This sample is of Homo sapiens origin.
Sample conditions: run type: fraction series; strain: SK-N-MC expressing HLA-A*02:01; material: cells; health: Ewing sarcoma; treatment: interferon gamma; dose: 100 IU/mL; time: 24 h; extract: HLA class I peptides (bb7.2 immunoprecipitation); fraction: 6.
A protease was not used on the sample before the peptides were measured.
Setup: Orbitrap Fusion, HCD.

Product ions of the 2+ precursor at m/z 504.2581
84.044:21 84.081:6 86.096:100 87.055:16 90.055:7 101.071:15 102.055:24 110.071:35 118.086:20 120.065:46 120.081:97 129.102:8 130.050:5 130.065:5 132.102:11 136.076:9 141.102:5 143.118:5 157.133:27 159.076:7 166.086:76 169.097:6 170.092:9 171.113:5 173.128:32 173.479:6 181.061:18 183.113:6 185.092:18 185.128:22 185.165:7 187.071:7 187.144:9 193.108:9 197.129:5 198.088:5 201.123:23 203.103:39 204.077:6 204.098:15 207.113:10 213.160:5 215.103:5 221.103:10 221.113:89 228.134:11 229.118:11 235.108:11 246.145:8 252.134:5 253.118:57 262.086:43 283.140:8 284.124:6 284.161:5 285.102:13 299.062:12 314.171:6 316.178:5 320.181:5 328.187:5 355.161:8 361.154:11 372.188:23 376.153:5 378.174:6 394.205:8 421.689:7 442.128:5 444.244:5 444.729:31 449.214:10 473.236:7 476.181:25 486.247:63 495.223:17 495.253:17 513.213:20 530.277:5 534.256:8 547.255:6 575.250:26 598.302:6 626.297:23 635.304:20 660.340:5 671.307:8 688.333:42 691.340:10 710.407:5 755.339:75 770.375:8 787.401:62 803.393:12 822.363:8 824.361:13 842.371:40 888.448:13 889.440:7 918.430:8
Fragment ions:
imm(L/I) 86.096
y2 221.113
b7 787.401
y1 120.065
b2 262.086
b6 688.333
y2-H2O 203.103
b5 575.250
b4 476.181
y1-H2O 102.055
p-H2O^2 495.253
a1 87.055
b8 888.448
b3 361.154
b6-NH3 671.307
b7-NH3 770.375
int(VDV) 314.171
a5 547.255
a6 660.340
b2-CH4SO 198.088
y3 320.181
int(DVL) 328.187
Rank 1: NM(+15.99)VDVLVTT (confidence 0.99)
PTMs: oxidation on M2
Formula: C42H74N10O16S
Theoretical neutral mass: 1006.5005 Da
Precursor error: +1.1 ppm
Matched intensity: 33%
Bond coverage: 7 of 8
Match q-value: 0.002
From protein: Deoxyhypusine synthase (DHPS, P49366)
Location: 123-131
Protein's organism: Homo sapiens
Another precursor seems to contribute: ALFSDTPANA (2+), giving y1 90.055, b2 185.128, y2 204.098, y4 372.188, y5 473.236, b5 534.256, b6 635.304, b8 803.393, y8 822.363